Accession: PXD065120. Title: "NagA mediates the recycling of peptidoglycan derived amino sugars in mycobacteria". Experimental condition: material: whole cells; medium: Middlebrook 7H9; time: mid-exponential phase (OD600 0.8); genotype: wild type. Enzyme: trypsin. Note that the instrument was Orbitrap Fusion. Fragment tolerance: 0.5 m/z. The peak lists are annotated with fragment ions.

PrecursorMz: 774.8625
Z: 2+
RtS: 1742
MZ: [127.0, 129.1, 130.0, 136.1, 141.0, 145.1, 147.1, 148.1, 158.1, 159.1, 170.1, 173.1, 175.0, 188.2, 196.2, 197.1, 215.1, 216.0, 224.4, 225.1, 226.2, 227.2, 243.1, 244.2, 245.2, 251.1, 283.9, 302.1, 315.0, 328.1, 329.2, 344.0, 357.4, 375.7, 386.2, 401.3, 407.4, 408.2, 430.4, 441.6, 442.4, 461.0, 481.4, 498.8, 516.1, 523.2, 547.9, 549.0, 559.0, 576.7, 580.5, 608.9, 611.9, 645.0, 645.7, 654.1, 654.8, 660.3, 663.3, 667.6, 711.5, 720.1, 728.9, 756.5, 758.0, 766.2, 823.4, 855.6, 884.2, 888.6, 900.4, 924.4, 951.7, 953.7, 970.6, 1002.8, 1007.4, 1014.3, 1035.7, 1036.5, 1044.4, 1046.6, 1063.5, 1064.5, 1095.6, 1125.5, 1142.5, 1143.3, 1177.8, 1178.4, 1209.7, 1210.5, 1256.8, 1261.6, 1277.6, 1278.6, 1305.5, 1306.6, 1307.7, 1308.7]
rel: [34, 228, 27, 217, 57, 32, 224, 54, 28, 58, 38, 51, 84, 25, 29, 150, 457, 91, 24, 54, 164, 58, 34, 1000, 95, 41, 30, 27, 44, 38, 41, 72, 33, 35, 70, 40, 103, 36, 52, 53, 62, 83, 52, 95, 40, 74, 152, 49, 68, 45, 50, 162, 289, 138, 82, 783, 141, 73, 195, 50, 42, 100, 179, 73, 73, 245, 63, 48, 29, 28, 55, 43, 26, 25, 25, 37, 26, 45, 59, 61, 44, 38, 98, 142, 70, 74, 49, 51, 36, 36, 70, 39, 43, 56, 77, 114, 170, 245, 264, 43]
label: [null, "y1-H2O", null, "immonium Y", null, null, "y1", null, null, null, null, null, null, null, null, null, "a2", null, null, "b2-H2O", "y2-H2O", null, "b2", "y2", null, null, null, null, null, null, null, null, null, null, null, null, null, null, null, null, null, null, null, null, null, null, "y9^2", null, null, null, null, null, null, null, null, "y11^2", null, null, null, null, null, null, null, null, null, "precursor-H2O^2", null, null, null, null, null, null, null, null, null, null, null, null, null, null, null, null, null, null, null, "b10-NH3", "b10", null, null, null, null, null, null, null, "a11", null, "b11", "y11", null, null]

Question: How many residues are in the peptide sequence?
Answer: Number of residues: 13.

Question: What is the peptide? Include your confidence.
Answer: {"ELPDDERDATYPK": "confident"}

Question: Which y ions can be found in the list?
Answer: y1, y2, y9 and y11.